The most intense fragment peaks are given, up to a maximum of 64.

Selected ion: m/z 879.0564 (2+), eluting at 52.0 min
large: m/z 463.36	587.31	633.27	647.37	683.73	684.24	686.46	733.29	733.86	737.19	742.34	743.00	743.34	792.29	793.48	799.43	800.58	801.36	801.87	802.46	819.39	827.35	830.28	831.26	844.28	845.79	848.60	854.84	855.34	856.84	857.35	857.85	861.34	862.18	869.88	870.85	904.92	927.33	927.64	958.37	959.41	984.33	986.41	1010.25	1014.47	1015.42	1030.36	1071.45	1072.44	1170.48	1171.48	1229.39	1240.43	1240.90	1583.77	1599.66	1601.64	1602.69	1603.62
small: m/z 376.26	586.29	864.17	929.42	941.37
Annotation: y7 (743.34) | y8 (830.28) | y9 (958.37) | y10 (1071.45) | y11 (1170.48) | b1 (587.31) | b2 (686.46) | b3 (799.43) | b4 (927.64) | b5 (1014.47) | b10++ (742.34) | y9-NH3 (941.37) | precursor-H2O++ (869.88) | precursor-NH3++ (870.85) | y8 13C (831.26) | y9 13C (959.41) | y11 13C (1171.48)
What it could be: {"[+229.1629]-K[+229.1629]VLQSPATTVVR": "99%"}
Modified residues: a TMT 6/10/11-plex tag on the N-terminus and a TMT 6/10/11-plex tag on K1 | Elemental formula: C73[13C]8H143N19[15N]2O21 | Intensity explained: 31% | Bonds covered: 6 of 11 | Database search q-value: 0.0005 | Protein match: Polyribonucleotide nucleotidyltransferase 1, mitochondrial (PNPT1, Q8TCS8) | Position in protein: 750-761 | Protein's organism: Homo sapiens | Neutral mass: 1756.098 Da | Residues whose order the peaks leave open: P6-V10, V11-R12

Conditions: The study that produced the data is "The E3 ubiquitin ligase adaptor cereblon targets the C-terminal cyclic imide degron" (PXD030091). The study's record names Homo sapiens and Bos taurus. Sample details: strain: MM.1S; material: cells. Proteolytic enzyme: trypsin. Peptides were fragmented with CID and the spectra were recorded on Orbitrap Fusion Lumos. Expect fragment mass errors of up to 0.5 m/z.